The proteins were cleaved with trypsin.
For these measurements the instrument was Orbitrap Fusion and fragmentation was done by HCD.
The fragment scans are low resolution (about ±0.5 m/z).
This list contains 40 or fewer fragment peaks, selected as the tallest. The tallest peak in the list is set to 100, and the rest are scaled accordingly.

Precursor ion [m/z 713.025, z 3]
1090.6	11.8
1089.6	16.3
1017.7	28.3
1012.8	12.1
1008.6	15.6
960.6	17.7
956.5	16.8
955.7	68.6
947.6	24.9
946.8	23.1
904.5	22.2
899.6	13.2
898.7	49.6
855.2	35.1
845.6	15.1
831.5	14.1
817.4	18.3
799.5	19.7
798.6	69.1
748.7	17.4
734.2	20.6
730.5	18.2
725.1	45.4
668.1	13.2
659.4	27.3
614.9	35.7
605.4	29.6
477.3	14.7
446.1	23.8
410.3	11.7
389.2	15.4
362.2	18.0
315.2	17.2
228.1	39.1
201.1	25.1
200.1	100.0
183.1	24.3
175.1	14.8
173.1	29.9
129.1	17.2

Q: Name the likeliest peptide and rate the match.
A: NLNSLFNNMEELIKDGSAK [very strong, 99%]

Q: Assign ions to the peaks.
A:
ion	m/z
a2 or y2-H2O	200.1
y14++	798.6
y17++	955.7
y16++	898.7
y13++	725.1
b2	228.1
y15++	855.2
y6	605.4
y4	362.2
y9 or b17++	960.6
y1-H2O	129.1
y10	1089.6
y5	477.3
y8	831.5
y12++	668.1
y10 isotope	1090.6

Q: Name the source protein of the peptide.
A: Kinesin-like protein KIF11 (Kif11, Q6P9P6), residues 536 to 554 (shared; other genes: 1).

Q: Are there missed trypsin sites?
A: After K14; 1 in total.